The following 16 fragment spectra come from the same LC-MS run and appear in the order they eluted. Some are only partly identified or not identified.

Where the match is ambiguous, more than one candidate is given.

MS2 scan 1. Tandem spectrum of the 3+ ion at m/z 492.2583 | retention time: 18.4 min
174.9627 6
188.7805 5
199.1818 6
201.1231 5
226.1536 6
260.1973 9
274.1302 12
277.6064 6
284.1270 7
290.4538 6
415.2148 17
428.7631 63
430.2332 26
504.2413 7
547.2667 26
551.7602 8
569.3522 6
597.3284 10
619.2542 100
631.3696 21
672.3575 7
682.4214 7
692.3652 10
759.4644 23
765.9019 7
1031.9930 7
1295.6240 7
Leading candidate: MSERDPKEEILK, 90%
Mass error: +2.3 ppm; Matched intensity: 54%; Bond coverage: 4 of 11
Ion assignments: 260.1973 -> y2; 428.7631 -> y7^2; 597.3284 -> internal-PKEEI; 619.2542 -> b5; 631.3696 -> y5; 759.4644 -> y6

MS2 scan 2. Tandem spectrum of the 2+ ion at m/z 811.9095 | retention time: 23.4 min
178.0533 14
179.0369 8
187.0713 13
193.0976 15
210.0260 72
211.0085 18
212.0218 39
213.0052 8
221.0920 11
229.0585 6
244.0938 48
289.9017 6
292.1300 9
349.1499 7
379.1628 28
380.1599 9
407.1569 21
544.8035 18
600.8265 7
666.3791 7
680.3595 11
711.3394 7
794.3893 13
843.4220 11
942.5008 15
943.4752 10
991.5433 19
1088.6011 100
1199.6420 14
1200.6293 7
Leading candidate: DAGYQPPLDEKYVK, 90%
Mass error: +3.5 ppm; Matched intensity: 56%; Bond coverage: 6 of 13
Ion assignments: 187.0713 -> b2; 193.0976 -> internal-GY-CO; 221.0920 -> internal-GY; 244.0938 -> b3; 292.1300 -> internal-YQ; 349.1499 -> internal-GYQ; 379.1628 -> a4; 407.1569 -> b4; 544.8035 -> y9^2; 666.3791 -> y5; 680.3595 -> internal-PPLDEK; 991.5433 -> y8; 1088.6011 -> y9; 1199.6420 -> y10-NH3

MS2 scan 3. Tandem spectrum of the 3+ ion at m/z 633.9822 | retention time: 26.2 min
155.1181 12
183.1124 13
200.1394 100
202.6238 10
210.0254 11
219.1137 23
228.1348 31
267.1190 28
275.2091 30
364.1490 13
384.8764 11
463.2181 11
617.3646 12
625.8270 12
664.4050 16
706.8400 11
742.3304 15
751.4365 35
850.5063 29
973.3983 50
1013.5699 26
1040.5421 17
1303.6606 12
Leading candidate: NLNQQC[+57.0215]EYVSFEIKK, 90%
Mass error: +2.7 ppm; Matched intensity: 55%; Bond coverage: 6 of 14
Ion assignments: 200.1394 -> a2; 228.1348 -> b2; 275.2091 -> y2; 364.1490 -> internal-SFE; 463.2181 -> internal-VSFE; 664.4050 -> y5; 751.4365 -> y6; 850.5063 -> y7; 1013.5699 -> y8

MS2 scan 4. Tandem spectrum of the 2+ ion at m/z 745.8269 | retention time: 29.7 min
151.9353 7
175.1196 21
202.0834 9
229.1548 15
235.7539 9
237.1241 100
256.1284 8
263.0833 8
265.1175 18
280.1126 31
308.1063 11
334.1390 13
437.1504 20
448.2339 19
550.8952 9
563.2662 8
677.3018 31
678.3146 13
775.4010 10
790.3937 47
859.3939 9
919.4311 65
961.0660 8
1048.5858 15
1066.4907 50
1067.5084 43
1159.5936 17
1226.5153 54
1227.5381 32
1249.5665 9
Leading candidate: TYC[+57.0215]FEINDC[+57.0215]IR, 99%
Mass error: +4.2 ppm; Matched intensity: 67%; Bond coverage: 8 of 10
Ion assignments: 175.1196 -> y1; 237.1241 -> a2; 265.1175 -> b2; 280.1126 -> internal-C[+57.0215]F-CO; 308.1063 -> internal-C[+57.0215]F; 437.1504 -> internal-C[+57.0215]FE; 448.2339 -> y3; 563.2662 -> y4; 677.3018 -> y5; 790.3937 -> y6; 919.4311 -> y7; 1066.4907 -> y8; 1226.5153 -> y9

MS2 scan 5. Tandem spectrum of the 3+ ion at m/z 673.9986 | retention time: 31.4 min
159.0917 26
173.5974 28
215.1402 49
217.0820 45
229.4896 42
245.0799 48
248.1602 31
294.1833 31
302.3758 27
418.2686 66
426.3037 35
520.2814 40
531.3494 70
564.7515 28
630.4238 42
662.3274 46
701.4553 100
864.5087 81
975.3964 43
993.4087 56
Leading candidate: ESSKTDETDYYAVLGLTK, 90%
Mass error: +2.7 ppm; Matched intensity: 62%; Bond coverage: 8 of 17
Ion assignments: 215.1402 -> internal-LT; 217.0820 -> b2; 248.1602 -> y2; 418.2686 -> y4; 531.3494 -> y5; 630.4238 -> y6; 701.4553 -> y7; 864.5087 -> y8; 975.3964 -> b9-H2O; 993.4087 -> b9

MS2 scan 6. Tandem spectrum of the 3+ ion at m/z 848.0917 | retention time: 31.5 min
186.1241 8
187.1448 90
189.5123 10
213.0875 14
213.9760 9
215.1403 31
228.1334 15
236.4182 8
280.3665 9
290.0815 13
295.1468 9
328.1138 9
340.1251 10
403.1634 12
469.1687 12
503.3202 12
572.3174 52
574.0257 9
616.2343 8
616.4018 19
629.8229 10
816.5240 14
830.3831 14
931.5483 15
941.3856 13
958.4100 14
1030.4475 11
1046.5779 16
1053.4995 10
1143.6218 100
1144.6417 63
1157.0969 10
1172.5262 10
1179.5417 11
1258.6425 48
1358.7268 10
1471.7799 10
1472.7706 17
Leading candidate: TLQNNEEEINVDPDDSILDLKK, 90%
Mass error: +3.4 ppm; Matched intensity: 68%; Bond coverage: 10 of 21
Ion assignments: 187.1448 -> a2; 213.0875 -> internal-DP; 215.1403 -> b2; 228.1334 -> internal-IN; 328.1138 -> internal-DPD; 503.3202 -> y4; 572.3174 -> y10^2; 616.4018 -> y5; 629.8229 -> y11^2; 816.5240 -> y7; 931.5483 -> y8; 941.3856 -> b8-NH3; 958.4100 -> b8; 1046.5779 -> y9; 1053.4995 -> b9-H2O; 1143.6218 -> y10; 1258.6425 -> y11; 1471.7799 -> y13; 1472.7706 -> y13 isotope

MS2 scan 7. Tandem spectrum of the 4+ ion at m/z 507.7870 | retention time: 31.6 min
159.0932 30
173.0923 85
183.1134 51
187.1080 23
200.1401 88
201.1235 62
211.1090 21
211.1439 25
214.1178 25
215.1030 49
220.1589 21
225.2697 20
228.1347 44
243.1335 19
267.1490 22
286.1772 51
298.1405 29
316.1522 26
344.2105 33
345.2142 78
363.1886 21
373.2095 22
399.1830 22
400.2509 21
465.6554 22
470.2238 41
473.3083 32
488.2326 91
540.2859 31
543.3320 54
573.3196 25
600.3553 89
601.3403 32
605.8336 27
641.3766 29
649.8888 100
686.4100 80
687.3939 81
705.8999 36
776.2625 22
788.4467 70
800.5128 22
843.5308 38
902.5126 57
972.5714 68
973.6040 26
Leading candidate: TALSDIEVNLEEIKKPTK, 99%
Mass error: +1.9 ppm; Matched intensity: 59%; Bond coverage: 11 of 17
Ion assignments: 173.0923 -> b2; 183.1134 -> internal-LS-H2O; 200.1401 -> internal-NL-CO; 201.1235 -> internal-LS; 214.1178 -> internal-VN; 228.1347 -> internal-NL; 243.1335 -> internal-IE; 286.1772 -> b3; 298.1405 -> internal-LSD-H2O; 316.1522 -> internal-LSD; 345.2142 -> y3; 373.2095 -> b4; 470.2238 -> b5-H2O; 473.3083 -> y4; 488.2326 -> b5; 543.3320 -> y9^2; 600.3553 -> y10^2; 641.3766 -> y11-NH3^2; 649.8888 -> y11^2; 705.8999 -> y12-NH3^2; 843.5308 -> y7; 972.5714 -> y8

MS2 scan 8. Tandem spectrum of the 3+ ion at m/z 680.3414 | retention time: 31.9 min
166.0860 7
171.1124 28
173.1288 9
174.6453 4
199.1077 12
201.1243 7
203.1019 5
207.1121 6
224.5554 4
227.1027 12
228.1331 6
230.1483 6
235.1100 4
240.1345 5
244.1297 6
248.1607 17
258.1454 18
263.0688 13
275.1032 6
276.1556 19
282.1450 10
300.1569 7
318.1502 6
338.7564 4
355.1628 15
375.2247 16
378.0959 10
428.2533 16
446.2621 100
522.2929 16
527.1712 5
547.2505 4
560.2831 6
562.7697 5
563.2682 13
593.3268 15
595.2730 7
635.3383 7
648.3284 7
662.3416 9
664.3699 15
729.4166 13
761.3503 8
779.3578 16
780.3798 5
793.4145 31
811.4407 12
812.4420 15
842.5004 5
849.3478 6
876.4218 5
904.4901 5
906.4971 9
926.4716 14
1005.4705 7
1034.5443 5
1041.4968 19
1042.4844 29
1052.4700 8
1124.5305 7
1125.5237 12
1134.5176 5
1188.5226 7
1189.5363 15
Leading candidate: DKDTTFAPEQISAM[+15.9949]VLEK, 90%
Mass error: +4.7 ppm; Matched intensity: 19%; Bond coverage: 6 of 17
Ion assignments: 227.1027 -> b2-NH3; 244.1297 -> b2; 258.1454 -> y2-H2O; 276.1556 -> y2; 635.3383 -> y5; 729.4166 -> y7-CH4SO; 761.3503 -> b7-H2O; 779.3578 -> b7; 793.4145 -> y7; 842.5004 -> y8-CH4SO; 906.4971 -> y8
Likely also present: AVM[+15.9949]DDFAAFVEK [z=2] - 171.1124 -> b2; 318.1502 -> b3; 375.2247 -> y3; 522.2929 -> y4; 593.3268 -> y5; 664.3699 -> y6; 811.4407 -> y7; 1041.4968 -> y9; 1188.5226 -> y10

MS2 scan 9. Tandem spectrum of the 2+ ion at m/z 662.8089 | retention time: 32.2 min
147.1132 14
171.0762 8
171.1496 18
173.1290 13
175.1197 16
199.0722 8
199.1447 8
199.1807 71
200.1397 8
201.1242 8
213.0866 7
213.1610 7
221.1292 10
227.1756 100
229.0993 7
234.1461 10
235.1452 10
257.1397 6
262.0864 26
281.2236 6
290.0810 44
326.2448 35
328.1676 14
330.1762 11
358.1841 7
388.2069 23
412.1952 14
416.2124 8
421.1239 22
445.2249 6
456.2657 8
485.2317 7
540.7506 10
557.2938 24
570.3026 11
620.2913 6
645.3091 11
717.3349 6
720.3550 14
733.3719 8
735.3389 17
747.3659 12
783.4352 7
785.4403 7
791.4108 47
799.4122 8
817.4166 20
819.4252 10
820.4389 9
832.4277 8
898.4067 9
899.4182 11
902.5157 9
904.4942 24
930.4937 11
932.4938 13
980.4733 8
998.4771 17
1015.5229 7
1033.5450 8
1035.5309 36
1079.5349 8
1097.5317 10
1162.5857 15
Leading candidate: C[+57.0215]EMLGEMISVR, 90%
Mass error: +3.6 ppm; Matched intensity: 22%; Bond coverage: 4 of 10
Ion assignments: 175.1197 -> y1; 262.0864 -> a2; 290.0810 -> b2; 421.1239 -> b3; 791.4108 -> y7; 904.4942 -> y8; 1035.5309 -> y9

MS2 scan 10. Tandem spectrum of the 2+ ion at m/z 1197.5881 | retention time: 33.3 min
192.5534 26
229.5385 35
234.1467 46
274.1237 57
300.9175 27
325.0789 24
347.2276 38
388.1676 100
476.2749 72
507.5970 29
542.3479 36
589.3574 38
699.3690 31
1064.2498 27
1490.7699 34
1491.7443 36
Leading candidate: LC[+57.0215]NIQQFTNQDDSQLLEISK, 90%
Mass error: +3.5 ppm; Matched intensity: 53%; Bond coverage: 6 of 19
Ion assignments: 234.1467 -> y2; 274.1237 -> b2; 347.2276 -> y3; 388.1676 -> b3; 476.2749 -> y4; 589.3574 -> y5

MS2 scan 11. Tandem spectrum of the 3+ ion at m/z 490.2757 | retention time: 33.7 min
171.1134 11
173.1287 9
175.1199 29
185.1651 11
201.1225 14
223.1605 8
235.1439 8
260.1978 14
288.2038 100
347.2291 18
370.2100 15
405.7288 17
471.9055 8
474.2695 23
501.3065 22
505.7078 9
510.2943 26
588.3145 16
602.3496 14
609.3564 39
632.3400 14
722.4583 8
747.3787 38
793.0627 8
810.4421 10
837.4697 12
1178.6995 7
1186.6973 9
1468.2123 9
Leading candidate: KTVTAMDIVYSLK, 99%
Mass error: +3.1 ppm; Matched intensity: 36%; Bond coverage: 7 of 12
Ion assignments: 260.1978 -> y2; 347.2291 -> y3; 501.3065 -> b5; 510.2943 -> y4; 609.3564 -> y5; 632.3400 -> b6; 722.4583 -> y6; 747.3787 -> b7; 837.4697 -> y7

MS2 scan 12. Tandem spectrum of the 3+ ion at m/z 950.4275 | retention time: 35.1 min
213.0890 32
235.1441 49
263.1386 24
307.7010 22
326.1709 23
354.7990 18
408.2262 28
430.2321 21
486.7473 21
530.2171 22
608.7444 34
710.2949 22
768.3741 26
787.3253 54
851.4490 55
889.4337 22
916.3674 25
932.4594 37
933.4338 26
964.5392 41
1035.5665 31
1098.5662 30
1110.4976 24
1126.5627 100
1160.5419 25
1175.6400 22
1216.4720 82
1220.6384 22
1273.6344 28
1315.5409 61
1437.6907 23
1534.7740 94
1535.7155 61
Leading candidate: REEDEQEANDVPDLVENFEEVSKE, 90%
Mass error: +2.9 ppm; Matched intensity: 31%; Bond coverage: 7 of 23
Ion assignments: 326.1709 -> internal-PDL; 530.2171 -> b4; 608.7444 -> b10^2; 787.3253 -> b6; 916.3674 -> b7; 1110.4976 -> y9; 1160.5419 -> y20^2; 1216.4720 -> b10; 1315.5409 -> b11; 1437.6907 -> y12

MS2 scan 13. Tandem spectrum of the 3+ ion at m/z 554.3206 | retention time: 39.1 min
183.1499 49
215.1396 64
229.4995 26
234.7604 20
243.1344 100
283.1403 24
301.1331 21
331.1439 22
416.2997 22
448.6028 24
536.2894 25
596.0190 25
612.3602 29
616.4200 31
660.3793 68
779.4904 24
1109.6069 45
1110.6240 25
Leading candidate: IEVPLGC[+57.0215]LYTVLKR, 90%
Mass error: +1.1 ppm; Matched intensity: 58%; Bond coverage: 6 of 13
Ion assignments: 215.1396 -> a2; 243.1344 -> b2; 331.1439 -> internal-LGC[+57.0215]; 416.2997 -> y3; 616.4200 -> y5; 660.3793 -> y11^2; 779.4904 -> y6; 1109.6069 -> y9

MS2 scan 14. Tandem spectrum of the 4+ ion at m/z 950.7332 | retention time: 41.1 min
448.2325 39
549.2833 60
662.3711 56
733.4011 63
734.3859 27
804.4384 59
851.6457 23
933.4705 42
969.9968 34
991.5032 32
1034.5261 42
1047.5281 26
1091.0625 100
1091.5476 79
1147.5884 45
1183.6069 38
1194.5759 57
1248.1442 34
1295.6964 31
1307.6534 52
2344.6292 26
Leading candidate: LSPDVKLEELASNTHGFVGADLAQLC[+57.0215]TEAALTC[+57.0215]IR, 90%
Mass error: +3.1 ppm; Matched intensity: 64%; Bond coverage: 11 of 34
Ion assignments: 448.2325 -> y3; 549.2833 -> y4; 662.3711 -> y5; 733.4011 -> y6; 804.4384 -> y7; 933.4705 -> y8; 1034.5261 -> y9; 1091.0625 -> b21^2; 1147.5884 -> b22^2; 1194.5759 -> y10; 1307.6534 -> y11

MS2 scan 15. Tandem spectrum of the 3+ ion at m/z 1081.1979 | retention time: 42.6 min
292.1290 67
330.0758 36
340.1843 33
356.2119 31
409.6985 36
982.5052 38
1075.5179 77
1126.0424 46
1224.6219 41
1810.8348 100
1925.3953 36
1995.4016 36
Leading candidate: SGFIMLNDITPLEPSEC[+57.0215]IEINFEETSKK, 60%
Ion assignments: 292.1290 -> b3; 340.1843 -> internal-PLE; 1075.5179 -> y18^2; 1126.0424 -> y19^2; 1810.8348 -> y15

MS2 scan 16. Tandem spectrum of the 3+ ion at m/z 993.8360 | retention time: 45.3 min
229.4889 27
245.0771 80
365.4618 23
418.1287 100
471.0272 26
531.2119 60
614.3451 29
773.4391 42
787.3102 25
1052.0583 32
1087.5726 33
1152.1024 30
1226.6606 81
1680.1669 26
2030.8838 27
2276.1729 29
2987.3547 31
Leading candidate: [+42.0106]-MEDLFQASVNYVNSLPNNKPLSVETK, 60%
Ion assignments: 245.0771 -> internal-ED; 418.1287 -> b3; 531.2119 -> b4; 773.4391 -> y7; 1052.0583 -> y19^2; 1087.5726 -> y20^2; 1226.6606 -> y11

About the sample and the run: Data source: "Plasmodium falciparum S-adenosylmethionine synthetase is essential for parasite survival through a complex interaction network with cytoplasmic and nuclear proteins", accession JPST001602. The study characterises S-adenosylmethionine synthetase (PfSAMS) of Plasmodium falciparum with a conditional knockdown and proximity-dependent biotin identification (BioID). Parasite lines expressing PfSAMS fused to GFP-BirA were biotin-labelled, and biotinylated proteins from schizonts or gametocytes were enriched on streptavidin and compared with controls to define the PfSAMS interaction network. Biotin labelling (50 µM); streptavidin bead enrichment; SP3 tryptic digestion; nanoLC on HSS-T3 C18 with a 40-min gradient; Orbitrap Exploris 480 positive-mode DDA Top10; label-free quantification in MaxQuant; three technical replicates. Sample details: organism: Plasmodium falciparum; strain: NF54; extract: streptavidin pull-down of biotinylated proteins; method: nanoLC-MS/MS Orbitrap Exploris 480 DDA positive mode. The proteins underwent trypsin digestion. Dissociation method: HCD.